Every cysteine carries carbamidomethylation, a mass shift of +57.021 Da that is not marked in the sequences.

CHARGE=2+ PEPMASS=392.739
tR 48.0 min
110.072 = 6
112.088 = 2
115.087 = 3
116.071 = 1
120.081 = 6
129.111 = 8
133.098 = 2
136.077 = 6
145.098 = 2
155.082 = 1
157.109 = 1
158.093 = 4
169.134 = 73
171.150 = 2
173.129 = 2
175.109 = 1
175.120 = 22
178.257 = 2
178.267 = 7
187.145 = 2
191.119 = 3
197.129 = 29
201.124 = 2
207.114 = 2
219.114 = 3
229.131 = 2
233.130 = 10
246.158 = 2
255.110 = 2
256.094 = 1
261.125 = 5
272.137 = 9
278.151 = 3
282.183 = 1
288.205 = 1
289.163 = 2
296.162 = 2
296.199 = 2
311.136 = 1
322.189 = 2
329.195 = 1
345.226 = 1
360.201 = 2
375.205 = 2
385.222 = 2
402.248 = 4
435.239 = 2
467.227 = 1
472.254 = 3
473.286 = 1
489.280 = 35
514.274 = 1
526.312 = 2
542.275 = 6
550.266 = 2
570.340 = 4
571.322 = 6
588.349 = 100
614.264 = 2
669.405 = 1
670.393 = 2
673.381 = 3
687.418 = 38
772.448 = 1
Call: PVVSINR
Match confidence: 99%
Also possible: -
Chemical formula: C34H61N11O10; Calculated mass: 783.4603 Da; Share of listed intensity explained: 74%; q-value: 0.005; Protein: Aminopeptidase N (pepN, Q2KAN3); Location: 537-543; Organism: Rhizobium etli
Fragment annotation:
112.09	immonium R-NH3
157.11	y1-H2O
158.09	y1-NH3
169.13	a2
173.13	SI-CO internal
175.12	y1
197.13	b2
201.12	SI internal
272.14	y2-NH3
289.16	y2
296.20	b3
385.22	y3-NH3
402.25	y3
472.25	y4-NH3
489.28	y4
570.34	y5-H2O
571.32	y5-NH3
588.35	y5
669.41	y6-H2O
670.39	y6-NH3
687.42	y6

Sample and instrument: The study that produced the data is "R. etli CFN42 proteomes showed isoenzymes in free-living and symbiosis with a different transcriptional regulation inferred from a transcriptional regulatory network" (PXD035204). The sample originates from Rhizobium etli CFN 42. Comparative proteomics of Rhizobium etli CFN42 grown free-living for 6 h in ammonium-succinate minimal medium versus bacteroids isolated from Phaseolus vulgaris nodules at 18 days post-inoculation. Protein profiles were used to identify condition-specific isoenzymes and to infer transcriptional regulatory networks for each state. Peptides were generated by digestion with trypsin. Fragmentation: HCD; instrument: LTQ.